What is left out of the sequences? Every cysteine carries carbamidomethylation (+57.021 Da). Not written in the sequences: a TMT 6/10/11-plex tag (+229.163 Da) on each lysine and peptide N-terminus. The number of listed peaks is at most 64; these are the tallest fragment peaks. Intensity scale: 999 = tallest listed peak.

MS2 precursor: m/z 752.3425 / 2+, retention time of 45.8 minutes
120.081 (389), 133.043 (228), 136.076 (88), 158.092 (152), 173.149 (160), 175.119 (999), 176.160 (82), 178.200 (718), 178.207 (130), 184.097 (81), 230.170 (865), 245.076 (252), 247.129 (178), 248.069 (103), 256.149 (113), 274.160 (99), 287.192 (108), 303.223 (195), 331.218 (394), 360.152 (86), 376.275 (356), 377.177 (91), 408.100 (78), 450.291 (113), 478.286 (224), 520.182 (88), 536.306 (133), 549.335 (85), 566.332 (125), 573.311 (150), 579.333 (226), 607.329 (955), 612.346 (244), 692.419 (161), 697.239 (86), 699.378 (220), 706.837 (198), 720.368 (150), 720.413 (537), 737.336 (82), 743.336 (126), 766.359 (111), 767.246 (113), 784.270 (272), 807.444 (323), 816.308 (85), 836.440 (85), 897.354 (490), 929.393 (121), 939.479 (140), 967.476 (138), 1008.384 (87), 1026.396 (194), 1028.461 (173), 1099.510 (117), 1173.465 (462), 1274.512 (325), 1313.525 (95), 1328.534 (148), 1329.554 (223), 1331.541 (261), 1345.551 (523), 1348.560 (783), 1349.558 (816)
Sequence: TFEISCCSDR (confidence 99%)
Elemental formula: C58[13C]4H99N16[15N]O22S2 | Calculated monoisotopic mass: 1502.6697 Da | Precursor error: +0.5 ppm | From protein: Sialate O-acetylesterase (Siae, P70665) | Position in protein: 464-473 | Protein's organism: Mus musculus | Observed mass: 1502.670 Da | Order taken from the database: S8-D9
Ion assignments:
mz,ion
175.12,y1
607.33,b3
230.17,cleaved tag
720.41,b4
897.35,y7
1173.47,y9
331.22,b1
120.08,imm F
807.44,b5
784.27,y6
133.04,imm C(cam)
579.33,a3
478.29,b2
1329.55,b9
303.22,a1
1026.40,y8
692.42,a4
158.09,y1-NH3
939.48,a6
967.48,b6
743.34,precursor-H2O++
767.25,y6-NH3
450.29,a2
248.07,int SC
377.18,y3
520.18,y4-NH3
1008.38,y8-H2O
697.24,y5
360.15,y3-NH3
408.10,int SCC

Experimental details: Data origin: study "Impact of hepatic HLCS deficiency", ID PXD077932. Species of origin: Mus musculus. Conditions of this sample: run type: fraction series; material: liver; genotype: Hlcs floxed; time: 24 h fasted; tmt mix: eGFP-injected control and iCre-injected Hlcs liver knockout; fraction: 16. The digesting enzyme was trypsin. The fragmentation method was HCD, and the measurements were made on Orbitrap Fusion Lumos.